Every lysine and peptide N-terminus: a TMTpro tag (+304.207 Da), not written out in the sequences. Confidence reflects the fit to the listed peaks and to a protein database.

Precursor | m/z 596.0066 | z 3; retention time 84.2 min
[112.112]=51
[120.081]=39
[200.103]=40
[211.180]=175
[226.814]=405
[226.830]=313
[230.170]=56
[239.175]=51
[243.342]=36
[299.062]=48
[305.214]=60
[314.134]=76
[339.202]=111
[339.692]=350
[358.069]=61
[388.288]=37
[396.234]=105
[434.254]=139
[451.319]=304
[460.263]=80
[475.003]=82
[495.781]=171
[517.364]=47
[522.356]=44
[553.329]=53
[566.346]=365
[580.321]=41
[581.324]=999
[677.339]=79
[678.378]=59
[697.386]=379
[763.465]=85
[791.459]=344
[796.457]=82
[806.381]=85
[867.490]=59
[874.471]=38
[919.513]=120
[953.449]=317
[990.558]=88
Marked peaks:
581.324 → b2
697.386 → y3
566.346 → y2
791.459 → b4
451.319 → y1
434.254 → b1
919.513 → b5
339.202 → int. PLQ
990.558 → b6
763.465 → a4
796.457 → y4
305.214 → tag ion
678.378 → b3
867.490 → y5
553.329 → a2
200.103 → int. QA
120.081 → Imm-F
Interpretation: EFPLQAVMDK (prob. 99%)
Modified residues: only the fixed ones
Chemical formula: C69[13C]14H134N14[15N]4O22S
Monoisotopic mass: 1784.9992 Da
Mass error: -0.7 ppm
Matched intensity: 55%
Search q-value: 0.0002
Residues whose order the peaks leave open: none

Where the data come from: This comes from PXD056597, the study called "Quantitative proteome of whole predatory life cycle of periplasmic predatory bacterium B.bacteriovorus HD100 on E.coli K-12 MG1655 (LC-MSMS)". The biological source of the sample is Bdellovibrio bacteriovorus HD100. Experimental condition: strain: HD100 and K-12 MG1655; material: cell pellet; genotype: wild type; medium: Ca/HEPES buffer. Proteins were proteolysed with trypsin. Instrument of acquisition: Orbitrap Fusion Lumos.